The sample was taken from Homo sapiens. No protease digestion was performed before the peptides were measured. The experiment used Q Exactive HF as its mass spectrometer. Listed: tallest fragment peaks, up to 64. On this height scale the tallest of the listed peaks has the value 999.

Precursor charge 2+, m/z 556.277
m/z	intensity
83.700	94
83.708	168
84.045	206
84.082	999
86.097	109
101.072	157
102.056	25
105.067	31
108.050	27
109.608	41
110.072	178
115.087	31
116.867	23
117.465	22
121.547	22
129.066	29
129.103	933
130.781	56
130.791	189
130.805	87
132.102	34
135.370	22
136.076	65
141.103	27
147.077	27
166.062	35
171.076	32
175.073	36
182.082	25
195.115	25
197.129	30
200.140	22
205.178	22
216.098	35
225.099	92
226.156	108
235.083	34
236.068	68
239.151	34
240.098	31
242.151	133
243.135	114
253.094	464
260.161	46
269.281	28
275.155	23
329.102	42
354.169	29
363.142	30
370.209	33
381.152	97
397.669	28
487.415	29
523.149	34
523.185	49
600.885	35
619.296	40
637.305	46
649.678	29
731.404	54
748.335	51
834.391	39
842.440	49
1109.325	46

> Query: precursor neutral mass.
The m/z less the proton mass (1.00728), all multiplied by 2, is 1110.539 Da.

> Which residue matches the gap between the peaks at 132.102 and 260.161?
A difference of 128.059 is observed; it matches glutamine (Q), residue mass 128.059.

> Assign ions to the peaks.
132.102: y1 +L, 260.161: y2 +Q, 731.404: y6, 253.094: b2 +DH, 381.152: b3 +Q, 637.305: b5 +KQ, 242.151: y2-H2O, 243.135: y2-NH3, 370.209: y3-H2O, 842.440: y7-NH3, 235.083: b2-H2O, 363.142: b3-H2O, 619.296: b5-H2O, 834.391: b7-H2O, 225.099: a2, 84.045: immonium Q-NH3, 84.082: immonium K-NH3, 86.097: immonium L/I, 101.072: immonium Q, 110.072: immonium H

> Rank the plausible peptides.
DHQKQSQQL
Certainty: firm

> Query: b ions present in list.
b2, b3 and b5.

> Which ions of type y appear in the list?
y1, y2 and y6.

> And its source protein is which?
Centrosomal protein of 85 kDa (CEP85, Q6P2H3), residues 491 to 499.